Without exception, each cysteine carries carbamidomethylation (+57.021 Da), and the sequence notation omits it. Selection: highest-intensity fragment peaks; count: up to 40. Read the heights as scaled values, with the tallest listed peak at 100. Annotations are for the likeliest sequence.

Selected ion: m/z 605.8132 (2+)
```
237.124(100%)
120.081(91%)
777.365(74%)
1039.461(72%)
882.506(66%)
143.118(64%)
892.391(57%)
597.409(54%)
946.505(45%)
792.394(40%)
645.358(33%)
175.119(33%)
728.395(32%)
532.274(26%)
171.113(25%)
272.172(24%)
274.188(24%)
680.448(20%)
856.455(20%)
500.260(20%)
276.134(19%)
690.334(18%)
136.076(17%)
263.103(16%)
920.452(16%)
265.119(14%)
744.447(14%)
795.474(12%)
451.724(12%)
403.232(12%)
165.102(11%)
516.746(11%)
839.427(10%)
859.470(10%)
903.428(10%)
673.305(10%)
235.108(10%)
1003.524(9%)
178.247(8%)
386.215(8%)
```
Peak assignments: 175.119 = y1 | 274.188 = y2 | 597.409 = y5 | 744.447 = y6 | 859.470 = y7 | 946.505 = y8 | 265.119 = b2 | 680.448 = y6-CH4SO | 795.474 = y7-CH4SO | 882.506 = y8-CH4SO | 237.124 = a2 | 136.076 = immonium Y
Best candidate: TYSDM[Oxidation]PLLVR (99%)
Elemental formula: C53H87N13O17S
Calculated monoisotopic mass: 1209.6064 Da
Precursor mass error: +4.5 ppm
Intensity explained: 35%
Bond coverage: 6 of 9
Measured neutral mass: 1209.612 Da
Order not fixed by the main ion series: T1-Y2, P6-L8
Likely also present: AAFQM[Oxidation]IEEVR/2 at m/z 605.30, with 403.232 = y3 | 532.274 = y4 | 645.358 = y5 | 792.394 = y6 | 920.452 = y7

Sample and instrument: The sample material stems from Moorella thermoacetica ATCC 39073. Proteins extracted with 1% SDS and 8 M urea, sonicated, trypsin digested, C18 spin column cleanup; EASY-nano-LC 1200 coupled to Orbitrap Fusion Lumos, DDA, label-free. Digestion: trypsin. Fragmentation was carried out by HCD, with Orbitrap Fusion Lumos as the instrument.